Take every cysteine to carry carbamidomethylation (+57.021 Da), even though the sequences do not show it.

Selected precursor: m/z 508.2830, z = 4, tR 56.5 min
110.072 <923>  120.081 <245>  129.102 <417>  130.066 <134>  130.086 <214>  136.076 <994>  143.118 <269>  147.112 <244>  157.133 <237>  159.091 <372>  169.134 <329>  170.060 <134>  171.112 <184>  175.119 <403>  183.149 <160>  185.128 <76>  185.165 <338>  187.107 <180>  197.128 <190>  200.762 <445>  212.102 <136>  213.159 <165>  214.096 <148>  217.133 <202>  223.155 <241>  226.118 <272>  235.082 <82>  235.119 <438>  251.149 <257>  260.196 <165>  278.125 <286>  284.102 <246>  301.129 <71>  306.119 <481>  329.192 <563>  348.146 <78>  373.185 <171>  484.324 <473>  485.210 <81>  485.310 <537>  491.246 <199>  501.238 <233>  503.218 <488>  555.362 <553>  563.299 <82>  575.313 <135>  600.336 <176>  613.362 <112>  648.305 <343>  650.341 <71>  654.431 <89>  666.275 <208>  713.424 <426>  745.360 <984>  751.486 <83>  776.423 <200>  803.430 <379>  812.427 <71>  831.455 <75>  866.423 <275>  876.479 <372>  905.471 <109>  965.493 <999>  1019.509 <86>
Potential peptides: {"VATPHLIGVEHYVEPQIK": "90%"}
Modifications: none | Elemental formula: C94H148N24O26 | Matched intensity: 24%
Peak labels: 136.076 [Y immonium]; 110.072 [H immonium]; 485.310 [y4]; 129.102 [y1-H2O]; 876.479 [y7]; 143.118 [a2]; 147.112 [y1]; 130.086 [y1-NH3]; 171.112 [b2]; 260.196 [y2]; 831.455 [y14(2+)]; 650.341 [b12-H2O(2+)]
Likely co-fragmented peptide: HPMHYLPFGDGPR (3+), giving 175.119 [y1]; 235.119 [b2]; 329.192 [y3]; 501.238 [y5]; 503.218 [b4]; 648.305 [y6]; 666.275 [b5]; 745.360 [y7]

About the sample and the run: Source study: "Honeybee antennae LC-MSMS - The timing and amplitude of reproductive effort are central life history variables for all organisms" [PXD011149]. The sample material stems from Apis mellifera. Protein digestion was performed with trypsin. The spectra were recorded on Q Exactive.